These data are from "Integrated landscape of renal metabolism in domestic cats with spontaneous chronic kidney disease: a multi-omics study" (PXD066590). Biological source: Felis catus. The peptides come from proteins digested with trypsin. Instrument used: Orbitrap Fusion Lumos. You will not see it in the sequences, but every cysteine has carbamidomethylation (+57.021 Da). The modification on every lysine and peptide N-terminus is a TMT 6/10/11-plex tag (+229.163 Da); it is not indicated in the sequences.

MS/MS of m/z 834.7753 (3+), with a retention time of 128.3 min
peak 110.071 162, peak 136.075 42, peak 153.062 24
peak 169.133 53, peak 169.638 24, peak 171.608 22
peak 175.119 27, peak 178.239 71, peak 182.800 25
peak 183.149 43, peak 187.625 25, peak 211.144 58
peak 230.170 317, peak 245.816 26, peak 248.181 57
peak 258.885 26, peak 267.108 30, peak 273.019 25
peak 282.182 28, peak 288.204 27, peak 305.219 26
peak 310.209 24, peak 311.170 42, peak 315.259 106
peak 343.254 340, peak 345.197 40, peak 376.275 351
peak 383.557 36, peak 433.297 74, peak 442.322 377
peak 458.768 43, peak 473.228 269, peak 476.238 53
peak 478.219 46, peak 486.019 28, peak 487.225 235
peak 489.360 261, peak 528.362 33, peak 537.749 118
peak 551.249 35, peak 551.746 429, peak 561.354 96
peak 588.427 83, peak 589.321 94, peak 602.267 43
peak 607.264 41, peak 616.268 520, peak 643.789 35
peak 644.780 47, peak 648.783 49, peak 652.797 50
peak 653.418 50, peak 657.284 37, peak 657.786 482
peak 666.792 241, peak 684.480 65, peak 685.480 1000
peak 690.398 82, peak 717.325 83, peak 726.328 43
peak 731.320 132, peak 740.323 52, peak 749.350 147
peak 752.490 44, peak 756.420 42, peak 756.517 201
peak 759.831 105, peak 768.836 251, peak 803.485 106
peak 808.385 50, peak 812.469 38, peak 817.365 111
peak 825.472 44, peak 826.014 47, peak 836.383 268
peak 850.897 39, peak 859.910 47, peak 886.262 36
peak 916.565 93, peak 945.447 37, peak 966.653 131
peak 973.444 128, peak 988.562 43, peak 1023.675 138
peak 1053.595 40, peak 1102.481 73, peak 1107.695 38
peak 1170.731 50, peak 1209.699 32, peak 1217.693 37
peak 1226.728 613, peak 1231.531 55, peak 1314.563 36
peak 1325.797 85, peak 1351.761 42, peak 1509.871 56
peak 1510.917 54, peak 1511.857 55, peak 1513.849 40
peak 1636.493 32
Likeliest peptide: DMLCSHEETFGPLAPVIK (high)
Mods: only the fixed ones
Formula: C106[13C]8H182N24[15N]2O32S2
Theoretical neutral mass: 2501.3064 Da
Precursor error: -0.9 ppm
Cleavages seen: 17 of 17
Measured neutral mass: 2501.304 Da
Order not fixed by the main ion series: none
Ions assigned: 110.071: H immonium, 183.149: int PL-CO, 211.144: int PL, 230.170: intact tag, 267.108: int HE, 282.182: int PLA, 345.197: b1, 376.275: y1, 476.238: b2, 478.219: b6-H2O 2+, 487.225: b6 2+, 489.360: y2, 551.746: b7 2+, 588.427: y3, 589.321: b3, 607.264: b8-H2O 2+, 616.268: b8 2+, 657.786: b9-H2O 2+, 666.792: b9 2+, 685.480: y4, 731.320: b10-H2O 2+, 740.323: b10 2+, 749.350: b4, 756.517: y5, 759.831: b11-H2O 2+, 768.836: b11 2+, 808.385: a5, 817.365: b12 2+, 836.383: b5, 945.447: a6, 966.653: y7, 973.444: b6, 1023.675: y8, 1102.481: b7, 1231.531: b8, 1314.563: b9-H2O, 1511.857: y12-H2O